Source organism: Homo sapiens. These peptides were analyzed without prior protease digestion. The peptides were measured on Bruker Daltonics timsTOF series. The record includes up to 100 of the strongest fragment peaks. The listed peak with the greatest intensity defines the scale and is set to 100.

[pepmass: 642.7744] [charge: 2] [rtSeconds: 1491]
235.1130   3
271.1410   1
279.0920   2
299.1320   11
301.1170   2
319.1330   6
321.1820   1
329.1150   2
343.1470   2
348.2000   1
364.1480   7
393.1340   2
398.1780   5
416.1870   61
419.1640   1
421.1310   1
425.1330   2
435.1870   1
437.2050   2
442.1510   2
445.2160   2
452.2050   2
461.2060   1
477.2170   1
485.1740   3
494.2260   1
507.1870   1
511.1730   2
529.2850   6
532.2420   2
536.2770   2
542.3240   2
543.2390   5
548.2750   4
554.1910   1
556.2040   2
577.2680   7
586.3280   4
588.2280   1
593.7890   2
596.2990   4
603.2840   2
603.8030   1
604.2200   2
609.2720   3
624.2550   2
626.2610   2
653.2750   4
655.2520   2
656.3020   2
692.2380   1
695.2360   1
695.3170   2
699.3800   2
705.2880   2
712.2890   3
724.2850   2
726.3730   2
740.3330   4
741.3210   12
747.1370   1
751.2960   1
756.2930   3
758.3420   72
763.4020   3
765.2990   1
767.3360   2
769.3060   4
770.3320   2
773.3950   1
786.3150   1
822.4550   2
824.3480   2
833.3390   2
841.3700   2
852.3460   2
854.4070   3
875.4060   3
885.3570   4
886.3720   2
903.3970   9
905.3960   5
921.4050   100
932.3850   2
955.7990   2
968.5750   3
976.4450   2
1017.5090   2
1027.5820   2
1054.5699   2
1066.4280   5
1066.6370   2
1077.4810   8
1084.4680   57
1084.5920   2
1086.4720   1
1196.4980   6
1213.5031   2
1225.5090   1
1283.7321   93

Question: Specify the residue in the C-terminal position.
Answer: Y (tyrosine).

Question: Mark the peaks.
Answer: 319.1330 -> y2 +HY, 416.1870 -> y3 +P, 758.3420 -> y6 +DNL, 921.4050 -> y7 +Y, 461.2060 -> y7^2+, 1084.4680 -> y8 +Y, 1213.5031 -> y9 +E, 364.1480 -> b3 +AEY, 756.2930 -> b6 +YDN, 398.1780 -> y3-H2O, 740.3330 -> y6-H2O, 741.3210 -> y6-NH3, 903.3970 -> y7-H2O, 452.2050 -> y7-H2O^2+, 1196.4980 -> y9-NH3, 852.3460 -> b7-NH3, 543.2390 -> b9-H2O^2+, 235.1130 -> int(PH), 279.0920 -> int(YD), 348.2000 -> int(LPH), 393.1340 -> int(YDN), 442.1510 -> int(YYD), 556.2040 -> int(YYDN)

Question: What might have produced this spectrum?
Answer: {"AEYYDNLPHY": "99%"}

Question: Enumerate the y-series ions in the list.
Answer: y2, y3, y6, y7, y8 and y9.

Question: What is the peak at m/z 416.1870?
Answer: The ion at m/z 416.1870 is y3, corresponding to the last 3 residues (PHY), charge 1+.

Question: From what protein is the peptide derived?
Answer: Sphingolipid delta(4)-desaturase DES1 (DEGS1, O15121), residues 281 to 290.